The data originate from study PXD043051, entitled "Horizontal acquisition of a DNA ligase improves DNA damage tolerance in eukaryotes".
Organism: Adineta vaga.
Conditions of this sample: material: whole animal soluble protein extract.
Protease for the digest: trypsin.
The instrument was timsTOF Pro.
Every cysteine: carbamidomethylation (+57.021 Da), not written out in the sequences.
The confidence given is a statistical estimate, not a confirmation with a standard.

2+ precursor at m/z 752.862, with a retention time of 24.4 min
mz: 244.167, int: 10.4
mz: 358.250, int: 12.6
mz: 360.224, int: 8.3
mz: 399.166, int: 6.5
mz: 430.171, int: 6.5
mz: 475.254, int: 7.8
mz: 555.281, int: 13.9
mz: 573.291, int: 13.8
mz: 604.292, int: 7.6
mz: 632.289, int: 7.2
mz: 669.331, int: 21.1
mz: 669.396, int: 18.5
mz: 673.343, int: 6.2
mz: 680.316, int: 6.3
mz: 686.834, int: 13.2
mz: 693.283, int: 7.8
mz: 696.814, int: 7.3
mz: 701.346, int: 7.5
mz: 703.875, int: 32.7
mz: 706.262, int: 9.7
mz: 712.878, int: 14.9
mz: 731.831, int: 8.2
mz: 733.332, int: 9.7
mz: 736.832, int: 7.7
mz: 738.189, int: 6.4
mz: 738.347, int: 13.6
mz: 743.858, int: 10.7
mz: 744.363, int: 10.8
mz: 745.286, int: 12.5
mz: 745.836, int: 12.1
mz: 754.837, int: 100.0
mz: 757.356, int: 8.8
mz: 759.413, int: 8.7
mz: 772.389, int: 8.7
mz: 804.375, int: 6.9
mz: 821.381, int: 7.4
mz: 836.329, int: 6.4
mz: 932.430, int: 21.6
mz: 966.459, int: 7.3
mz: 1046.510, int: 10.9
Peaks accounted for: y3 +KVN at 360.224; y4 +D at 475.254; y5 +E at 604.292; y6 +E at 733.332; y7 +A at 804.375; y8 +Q at 932.430; b5 at 573.291; b6 +Q at 701.346; b7 +A at 772.389; b12++ at 686.834; b5-H2O at 555.281; prec-H2O++ at 743.858; prec-H2O++ isotope at 744.363
Match: TTEQLQAEEDKVN
Estimated probability: 0.99
PTMs: none; Molecular formula: C61H101N17O27; Monoisotopic mass: 1503.7053 Da; Matched intensity: 27%; Cleavages seen: 7 of 12; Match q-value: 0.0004; Precursor neutral mass: 1503.709 Da; Termini: one end was not made by the enzyme; Order not fixed by the main ion series: T1-L5, K11-V12